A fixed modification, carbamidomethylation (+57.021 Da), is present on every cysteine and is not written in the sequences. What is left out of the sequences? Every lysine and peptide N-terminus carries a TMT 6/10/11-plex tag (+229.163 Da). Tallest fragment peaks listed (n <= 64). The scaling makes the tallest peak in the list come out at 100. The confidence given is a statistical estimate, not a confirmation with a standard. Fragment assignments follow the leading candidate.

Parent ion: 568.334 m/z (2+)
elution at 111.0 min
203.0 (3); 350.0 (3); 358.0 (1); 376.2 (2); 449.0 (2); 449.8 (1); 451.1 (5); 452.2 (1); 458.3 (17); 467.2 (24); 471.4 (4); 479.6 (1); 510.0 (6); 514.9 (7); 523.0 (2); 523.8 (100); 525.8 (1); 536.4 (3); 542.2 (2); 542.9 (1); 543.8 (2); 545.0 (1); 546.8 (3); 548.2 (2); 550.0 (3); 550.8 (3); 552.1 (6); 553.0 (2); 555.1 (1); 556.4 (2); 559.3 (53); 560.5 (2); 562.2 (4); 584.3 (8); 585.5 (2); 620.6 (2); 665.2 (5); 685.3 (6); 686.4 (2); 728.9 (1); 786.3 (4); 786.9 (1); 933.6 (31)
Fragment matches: y(2) +LA 203.0 | y(3) +M(ox) 350.0 | y(4) +T 451.1 | y(5) +T 552.1 | y(6) +L 665.2 | b(3) +GAI 471.4 | b(4) +L 584.3 | b(5) +T 685.3 | b(6) +T 786.3 | b(7) +M(ox) 933.6 | precursor-18^2 559.3 | y(4)+i 452.2 | y(5)+i 553.0 | b(4)+i 585.5 | b(5)+i 686.4
Proposed peptide: GAILTTM(ox)LA
Estimated confidence: very high, 99%
Lower-ranked matches: none found
Mods: oxidation on M7
Molecular formula: C47[13C]4H91N10[15N]O15S
Matched intensity: 41%
Bond coverage: 5 of 8
Neutral mass: 1134.653 Da
Cleavage: one end was not made by the enzyme
Order not shown by the fragments: G1-I3, L8-A9

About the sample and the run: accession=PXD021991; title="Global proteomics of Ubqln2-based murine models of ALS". The study's record names Homo sapiens and Mus musculus. Sample conditions: material: hippocampus; tmt channels: Ubqln2 knockout and wild type littermates mixed; method: TMT10-plex SPS-MS3, Orbitrap Fusion; fraction: 7. Peptides were produced with trypsin as the protease. Fragmented using CID. Expect fragment mass errors of up to 0.5 m/z.